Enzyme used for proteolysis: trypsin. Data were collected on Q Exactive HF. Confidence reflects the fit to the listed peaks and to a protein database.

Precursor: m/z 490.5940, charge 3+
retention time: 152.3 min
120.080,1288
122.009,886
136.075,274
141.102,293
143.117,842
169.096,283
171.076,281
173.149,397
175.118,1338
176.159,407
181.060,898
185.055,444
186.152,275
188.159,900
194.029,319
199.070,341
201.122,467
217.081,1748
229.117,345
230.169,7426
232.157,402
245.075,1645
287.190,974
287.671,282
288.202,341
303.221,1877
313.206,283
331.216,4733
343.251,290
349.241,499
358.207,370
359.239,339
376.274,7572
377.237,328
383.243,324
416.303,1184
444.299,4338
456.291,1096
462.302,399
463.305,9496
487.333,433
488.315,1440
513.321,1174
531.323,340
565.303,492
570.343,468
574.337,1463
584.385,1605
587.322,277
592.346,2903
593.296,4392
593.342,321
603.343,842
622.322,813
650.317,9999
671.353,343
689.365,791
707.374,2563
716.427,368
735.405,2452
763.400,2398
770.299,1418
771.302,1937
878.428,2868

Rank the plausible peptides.
(+229.16)-TLC(+45.99)GLDESK(+229.16)
Estimated confidence: secure
Not ruled out: n/a

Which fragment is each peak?
int(ES-18) 199.07, int(LD-28) 201.12, int(ES) 217.08, int(LD) 229.12, intact tag 230.17, y2^2 232.16, int(DE) 245.08, y3-18^2 287.67, a1 303.22, b1 331.22, y1 376.27, a2 416.30, b2 444.30, y2 463.31, a3 565.30, y3-18 574.34, y3 592.35, b3 593.30, a4 622.32, b4 650.32, y4-18 689.37, y4 707.37, a5 735.41, b5 763.40, b6 878.43